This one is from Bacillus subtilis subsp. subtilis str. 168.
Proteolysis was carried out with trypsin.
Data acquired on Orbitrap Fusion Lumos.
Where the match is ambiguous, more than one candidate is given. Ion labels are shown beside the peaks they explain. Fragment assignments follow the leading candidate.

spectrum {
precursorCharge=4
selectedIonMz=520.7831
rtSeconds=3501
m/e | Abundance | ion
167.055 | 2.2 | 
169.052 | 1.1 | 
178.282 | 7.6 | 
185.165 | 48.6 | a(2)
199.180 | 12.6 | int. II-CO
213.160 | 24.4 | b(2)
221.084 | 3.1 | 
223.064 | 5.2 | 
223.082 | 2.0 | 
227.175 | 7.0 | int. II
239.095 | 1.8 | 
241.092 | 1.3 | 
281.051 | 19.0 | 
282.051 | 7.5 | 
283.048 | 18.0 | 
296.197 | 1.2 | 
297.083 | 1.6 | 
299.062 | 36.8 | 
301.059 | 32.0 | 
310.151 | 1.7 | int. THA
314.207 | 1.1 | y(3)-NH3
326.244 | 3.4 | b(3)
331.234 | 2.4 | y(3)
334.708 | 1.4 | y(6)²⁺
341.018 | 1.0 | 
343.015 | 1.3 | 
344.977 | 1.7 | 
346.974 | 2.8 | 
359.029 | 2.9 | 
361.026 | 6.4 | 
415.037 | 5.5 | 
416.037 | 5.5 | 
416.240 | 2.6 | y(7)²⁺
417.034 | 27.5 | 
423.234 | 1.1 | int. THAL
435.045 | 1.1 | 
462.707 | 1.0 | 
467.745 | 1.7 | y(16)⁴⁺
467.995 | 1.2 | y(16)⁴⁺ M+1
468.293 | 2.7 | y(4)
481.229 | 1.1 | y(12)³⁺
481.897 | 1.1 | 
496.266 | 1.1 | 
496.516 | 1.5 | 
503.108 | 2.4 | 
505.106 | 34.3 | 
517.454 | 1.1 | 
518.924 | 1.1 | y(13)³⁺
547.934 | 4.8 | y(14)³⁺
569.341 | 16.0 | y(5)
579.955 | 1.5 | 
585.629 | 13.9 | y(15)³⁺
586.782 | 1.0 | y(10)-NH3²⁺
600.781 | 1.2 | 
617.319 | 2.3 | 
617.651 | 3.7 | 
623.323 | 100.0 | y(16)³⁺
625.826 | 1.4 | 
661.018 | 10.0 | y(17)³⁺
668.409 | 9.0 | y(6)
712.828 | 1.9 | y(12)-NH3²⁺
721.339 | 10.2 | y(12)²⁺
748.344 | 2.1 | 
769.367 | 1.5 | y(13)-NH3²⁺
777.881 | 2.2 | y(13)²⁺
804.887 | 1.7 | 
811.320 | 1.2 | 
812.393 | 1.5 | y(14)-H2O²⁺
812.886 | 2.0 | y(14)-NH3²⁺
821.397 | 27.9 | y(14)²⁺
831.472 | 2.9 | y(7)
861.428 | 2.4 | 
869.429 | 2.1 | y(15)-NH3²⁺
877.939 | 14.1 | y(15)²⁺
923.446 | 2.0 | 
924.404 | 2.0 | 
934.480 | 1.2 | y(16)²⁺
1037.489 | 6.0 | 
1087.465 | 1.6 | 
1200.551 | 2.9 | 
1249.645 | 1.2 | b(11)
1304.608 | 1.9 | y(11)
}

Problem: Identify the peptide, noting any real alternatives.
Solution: VIILSIHDDENYVTHALK
Estimated probability: 0.99